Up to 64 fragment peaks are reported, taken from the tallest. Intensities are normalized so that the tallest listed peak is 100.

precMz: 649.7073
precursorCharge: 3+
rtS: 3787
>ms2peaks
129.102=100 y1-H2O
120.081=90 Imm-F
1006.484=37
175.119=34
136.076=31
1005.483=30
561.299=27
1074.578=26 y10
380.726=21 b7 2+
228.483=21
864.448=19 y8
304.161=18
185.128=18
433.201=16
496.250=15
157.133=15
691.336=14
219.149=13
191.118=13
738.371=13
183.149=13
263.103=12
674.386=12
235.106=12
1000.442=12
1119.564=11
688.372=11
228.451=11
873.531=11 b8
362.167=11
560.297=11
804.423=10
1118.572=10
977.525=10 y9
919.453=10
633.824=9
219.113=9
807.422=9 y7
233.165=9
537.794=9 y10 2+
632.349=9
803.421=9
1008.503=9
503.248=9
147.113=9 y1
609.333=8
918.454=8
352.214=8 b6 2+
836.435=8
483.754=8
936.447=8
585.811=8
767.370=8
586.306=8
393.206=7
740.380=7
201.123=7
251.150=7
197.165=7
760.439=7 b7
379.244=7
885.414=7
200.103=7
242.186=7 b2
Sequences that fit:
#1 KILNPHGIPLGPLDFSTK | fairly confident
Molecular formula: C91H147N23O24; Matched intensity: 34%; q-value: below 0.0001; Organism: Homo sapiens; Measured neutral mass: 1946.100 Da

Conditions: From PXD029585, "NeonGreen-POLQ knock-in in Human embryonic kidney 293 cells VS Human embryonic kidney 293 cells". Organism(s): Homo sapiens. Conditions of this sample: strain: HEK-293T; material: nuclear extract; extract: mNeonGreen-Trap immunoprecipitation. The peptides result from digestion with trypsin. The instrument in this experiment was Orbitrap Exploris 480; ions were fragmented by HCD.